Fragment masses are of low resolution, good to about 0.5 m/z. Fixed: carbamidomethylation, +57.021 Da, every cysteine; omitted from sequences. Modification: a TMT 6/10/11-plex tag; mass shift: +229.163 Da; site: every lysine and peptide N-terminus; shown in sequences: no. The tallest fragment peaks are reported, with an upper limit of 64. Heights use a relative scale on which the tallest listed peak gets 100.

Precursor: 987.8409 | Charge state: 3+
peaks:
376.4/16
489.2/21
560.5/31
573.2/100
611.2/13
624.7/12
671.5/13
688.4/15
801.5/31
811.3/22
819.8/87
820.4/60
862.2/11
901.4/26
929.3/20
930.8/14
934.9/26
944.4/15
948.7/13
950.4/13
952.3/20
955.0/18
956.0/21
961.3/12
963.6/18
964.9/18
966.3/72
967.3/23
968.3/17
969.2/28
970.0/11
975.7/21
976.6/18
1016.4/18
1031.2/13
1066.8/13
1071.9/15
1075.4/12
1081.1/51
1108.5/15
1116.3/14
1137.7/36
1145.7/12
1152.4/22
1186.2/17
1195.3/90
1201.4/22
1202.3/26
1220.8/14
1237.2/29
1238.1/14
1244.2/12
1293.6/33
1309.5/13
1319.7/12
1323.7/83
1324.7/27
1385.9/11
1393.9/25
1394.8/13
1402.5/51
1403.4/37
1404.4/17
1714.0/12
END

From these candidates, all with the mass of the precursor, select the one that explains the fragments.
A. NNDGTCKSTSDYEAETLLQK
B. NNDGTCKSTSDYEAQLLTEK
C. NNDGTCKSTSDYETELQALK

Candidate C. Matched b and y fragment ions: 13 for A, 13 for B and 23 for C.

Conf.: 99%
Annotation: 573.2: b3, 1195.3: y17^2, 819.8: b11^2, 1323.7: y9, 966.3: b13^2, 1081.1: b15^2, 1137.7: b16^2, 1293.6: b19^2, 560.5: y3, 801.5: y5, 1237.2: b18^2, 1324.7: y9 iso1, 901.4: b12^2, 1201.4: b17^2, 811.3: b11-17^2 or b11-18^2, 1016.4: b14^2, 1186.2: y17-18^2, 688.4: y4, 1116.3: y15^2, 1309.5: y19^2, 624.7: b7^2